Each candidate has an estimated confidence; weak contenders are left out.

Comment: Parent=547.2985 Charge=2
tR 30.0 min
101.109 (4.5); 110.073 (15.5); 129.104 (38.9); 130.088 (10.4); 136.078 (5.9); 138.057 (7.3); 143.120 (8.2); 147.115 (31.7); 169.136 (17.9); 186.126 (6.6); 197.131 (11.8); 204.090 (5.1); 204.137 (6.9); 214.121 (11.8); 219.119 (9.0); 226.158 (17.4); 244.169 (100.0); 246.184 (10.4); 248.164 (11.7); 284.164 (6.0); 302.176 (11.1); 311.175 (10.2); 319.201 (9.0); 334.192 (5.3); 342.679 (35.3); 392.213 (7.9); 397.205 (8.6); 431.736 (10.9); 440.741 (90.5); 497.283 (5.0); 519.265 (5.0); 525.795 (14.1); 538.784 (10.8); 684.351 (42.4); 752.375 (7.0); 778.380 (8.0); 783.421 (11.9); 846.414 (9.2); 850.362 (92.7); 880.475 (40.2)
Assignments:
- y1, 147.115
- y2, 248.164
- y6, 684.351
- y6++, 342.679
- y7, 783.421
- y7++, 392.213
- y8, 880.475
- y8++, 440.741
- y9++, 497.283
- b2, 214.121
- b3, 311.175
- y1-H2O, 129.104
- y1-NH3, 130.088
- y8-H2O++, 431.736
- a2, 186.126
- precursor-NH3++, 538.784
- PV-CO internal, 169.136
- PV internal, 197.131
- PVH internal, 334.192
- K immonium, 101.109
- H immonium, 110.073
What it could be:
1. (carb)-GLPVHGQNTK, 90%
PTMs: carbamylation on the N-terminus; Precursor error: +13.6 ppm; Bonds covered: 6 of 9; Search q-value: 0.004; Protein: Small ribosomal subunit protein uS13 (rpsM, A0AB35FZL1); Residues: 96-105

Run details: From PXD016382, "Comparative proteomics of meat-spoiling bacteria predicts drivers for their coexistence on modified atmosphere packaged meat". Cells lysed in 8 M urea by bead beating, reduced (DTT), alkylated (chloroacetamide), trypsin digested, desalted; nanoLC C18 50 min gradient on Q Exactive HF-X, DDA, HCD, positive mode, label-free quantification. Proteolysis: trypsin. Fragment spectra were generated by HCD and measured on Q Exactive HF-X.